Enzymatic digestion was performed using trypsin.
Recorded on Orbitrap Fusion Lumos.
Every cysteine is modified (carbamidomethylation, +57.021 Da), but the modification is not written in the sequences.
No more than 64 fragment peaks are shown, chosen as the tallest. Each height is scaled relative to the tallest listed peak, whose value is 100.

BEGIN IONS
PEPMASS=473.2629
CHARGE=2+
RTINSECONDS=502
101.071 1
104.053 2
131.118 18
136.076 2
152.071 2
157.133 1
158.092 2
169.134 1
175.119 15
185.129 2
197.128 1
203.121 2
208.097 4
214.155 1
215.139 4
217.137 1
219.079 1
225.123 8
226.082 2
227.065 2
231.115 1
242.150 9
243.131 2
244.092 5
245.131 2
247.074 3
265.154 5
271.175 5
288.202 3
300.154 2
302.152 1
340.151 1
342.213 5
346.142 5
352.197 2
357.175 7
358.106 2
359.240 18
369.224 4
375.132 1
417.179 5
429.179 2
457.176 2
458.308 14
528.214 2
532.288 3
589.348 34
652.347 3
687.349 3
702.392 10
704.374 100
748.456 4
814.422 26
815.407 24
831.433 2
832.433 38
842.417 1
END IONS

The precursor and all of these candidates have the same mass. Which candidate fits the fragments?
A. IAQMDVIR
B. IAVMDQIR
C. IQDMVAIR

IQDMVAIR, listed as C.

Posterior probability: 99%
Interpreted peaks: 101.071 (immonium Q), 104.053 (immonium M), 157.133 (int. AI-28), 158.092 (y1-17), 175.119 (y1), 185.129 (int. AI), 203.121 (int. MV-28), 214.155 (a2), 219.079 (int. DM-28), 225.123 (b2-17), 231.115 (int. MV), 242.150 (b2), 244.092 (int. QD), 247.074 (int. DM), 271.175 (y2-17), 288.202 (y2), 302.152 (int. MVA), 340.151 (b3-17), 342.213 (y3-17), 346.142 (int. DMV), 357.175 (b3), 359.240 (y3), 375.132 (int. QDM), 417.179 (int. DMVA), 458.308 (y4), 589.348 (y5), 687.349 (y6-17), 704.374 (y6), 814.422 (y7-18), 815.407 (y7-17), 832.433 (y7)